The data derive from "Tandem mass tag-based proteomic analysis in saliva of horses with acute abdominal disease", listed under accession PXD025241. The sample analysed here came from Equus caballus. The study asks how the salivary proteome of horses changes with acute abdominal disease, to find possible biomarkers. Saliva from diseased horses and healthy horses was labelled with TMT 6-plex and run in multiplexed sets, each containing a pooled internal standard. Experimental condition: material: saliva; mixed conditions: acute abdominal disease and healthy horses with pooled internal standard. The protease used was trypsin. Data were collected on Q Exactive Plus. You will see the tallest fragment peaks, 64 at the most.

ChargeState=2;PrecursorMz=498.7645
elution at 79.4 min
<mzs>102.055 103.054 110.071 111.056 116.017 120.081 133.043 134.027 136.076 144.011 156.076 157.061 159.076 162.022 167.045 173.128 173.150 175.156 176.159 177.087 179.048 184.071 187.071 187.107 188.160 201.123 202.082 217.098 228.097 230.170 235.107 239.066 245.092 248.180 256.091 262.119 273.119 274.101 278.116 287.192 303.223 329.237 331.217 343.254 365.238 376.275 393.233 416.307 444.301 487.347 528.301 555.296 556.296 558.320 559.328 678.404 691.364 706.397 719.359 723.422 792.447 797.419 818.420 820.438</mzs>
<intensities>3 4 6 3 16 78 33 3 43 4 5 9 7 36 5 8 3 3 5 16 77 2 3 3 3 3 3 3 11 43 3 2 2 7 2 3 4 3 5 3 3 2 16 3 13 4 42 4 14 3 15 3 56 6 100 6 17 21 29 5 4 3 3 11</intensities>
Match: [TMT6plex]-TLDFNSA
Match confidence: 90%
Mods: a TMT 6/10/11-plex tag on the N-terminus
Calculated mass: 995.5127 Da
Precursor error: +1.8 ppm
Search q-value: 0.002
Cleavage: one end was not made by the enzyme
Order taken from the database: S6-A7
Assigned peaks:
ion	m/z
y2 +SA	177.087
b1 +[TMT6plex]-T	331.217
b2 +L	444.301
b3 +D	559.328
b4 +F	706.397
b5 +N	820.438
y2-H2O	159.076
y3-H2O	273.119
y3-NH3	274.101
a1	303.223
a2	416.307
a4	678.404
a5	792.447
imm. F	120.081
intact tag	230.170